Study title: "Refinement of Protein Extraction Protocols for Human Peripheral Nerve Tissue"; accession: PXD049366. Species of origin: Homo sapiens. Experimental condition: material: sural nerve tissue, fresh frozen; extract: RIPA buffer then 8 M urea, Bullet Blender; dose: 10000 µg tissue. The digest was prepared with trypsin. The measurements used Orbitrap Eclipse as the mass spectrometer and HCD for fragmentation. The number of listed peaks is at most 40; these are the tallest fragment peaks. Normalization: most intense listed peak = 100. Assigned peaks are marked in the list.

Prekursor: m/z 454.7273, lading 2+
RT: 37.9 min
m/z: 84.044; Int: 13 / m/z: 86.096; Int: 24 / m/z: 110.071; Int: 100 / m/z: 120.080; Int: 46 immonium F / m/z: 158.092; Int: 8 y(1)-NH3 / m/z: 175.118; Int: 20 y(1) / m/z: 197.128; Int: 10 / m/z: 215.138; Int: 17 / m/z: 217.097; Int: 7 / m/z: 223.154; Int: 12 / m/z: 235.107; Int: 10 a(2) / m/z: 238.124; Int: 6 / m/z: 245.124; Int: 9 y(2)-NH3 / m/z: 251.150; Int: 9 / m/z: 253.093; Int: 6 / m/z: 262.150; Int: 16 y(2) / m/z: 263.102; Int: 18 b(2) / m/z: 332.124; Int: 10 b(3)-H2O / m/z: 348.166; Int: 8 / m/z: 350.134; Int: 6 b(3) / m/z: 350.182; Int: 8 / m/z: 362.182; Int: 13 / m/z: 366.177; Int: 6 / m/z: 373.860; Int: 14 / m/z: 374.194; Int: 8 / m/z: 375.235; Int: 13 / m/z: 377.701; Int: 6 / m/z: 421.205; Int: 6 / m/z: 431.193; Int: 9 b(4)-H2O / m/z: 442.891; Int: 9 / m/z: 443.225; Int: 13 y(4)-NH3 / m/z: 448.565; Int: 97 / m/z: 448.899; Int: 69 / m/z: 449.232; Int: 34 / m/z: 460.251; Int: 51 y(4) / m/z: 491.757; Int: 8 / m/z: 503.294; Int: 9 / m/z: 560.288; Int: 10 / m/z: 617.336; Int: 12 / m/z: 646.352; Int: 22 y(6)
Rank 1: FDSVPTSR
Confidence in the match: secure
Other possibilities: none
Mods: none
Formula: C39H61N11O14
Theoretical neutral mass: 907.4399 Da
Mass error: +0.1 ppm
Matched intensity: 31%
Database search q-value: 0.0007
Observed mass: 907.440 Da
Specificity: one end was not made by the enzyme
Stretches of unproven order: F1-D2, P5-T6